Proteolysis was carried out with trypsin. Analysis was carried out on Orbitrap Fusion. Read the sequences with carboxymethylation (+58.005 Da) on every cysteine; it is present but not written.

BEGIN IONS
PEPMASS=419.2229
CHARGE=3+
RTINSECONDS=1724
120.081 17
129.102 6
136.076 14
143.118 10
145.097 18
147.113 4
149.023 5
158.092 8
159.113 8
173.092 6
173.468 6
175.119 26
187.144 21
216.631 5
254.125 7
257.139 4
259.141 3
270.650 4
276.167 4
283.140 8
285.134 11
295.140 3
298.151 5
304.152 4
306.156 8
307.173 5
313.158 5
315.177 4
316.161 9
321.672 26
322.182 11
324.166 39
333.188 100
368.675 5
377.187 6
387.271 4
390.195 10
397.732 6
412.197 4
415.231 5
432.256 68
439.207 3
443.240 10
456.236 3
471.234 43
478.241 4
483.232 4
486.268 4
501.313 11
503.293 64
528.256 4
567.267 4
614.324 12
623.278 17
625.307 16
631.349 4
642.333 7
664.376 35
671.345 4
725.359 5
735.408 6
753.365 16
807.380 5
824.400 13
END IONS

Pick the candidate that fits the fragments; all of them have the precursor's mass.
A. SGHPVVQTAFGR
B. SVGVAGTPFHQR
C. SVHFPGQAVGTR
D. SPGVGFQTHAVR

C, which is SVHFPGQAVGTR.

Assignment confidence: near certain
Ion assignments:
120.081  F immonium
158.092  y1-NH3
159.113  a2
175.119  y1
216.631  y4++
257.139  HF-CO internal
259.141  y2-NH3
276.167  y2
283.140  PGQ internal
285.134  HF internal
304.152  b6-H2O++
306.156  b3-H2O
307.173  y6-H2O++
313.158  b6++
315.177  y3-H2O
316.161  y3-NH3
324.166  b3
333.188  y3
368.675  b7-NH3++
377.187  b7++
415.231  y4-NH3
432.256  y4
439.207  HFPG internal
443.240  a4
471.234  b4
486.268  y5-NH3
503.293  y5
614.324  y6-NH3
625.307  b6
631.349  y6
671.345  y7-NH3
753.365  b7
807.380  b8-NH3
824.400  b8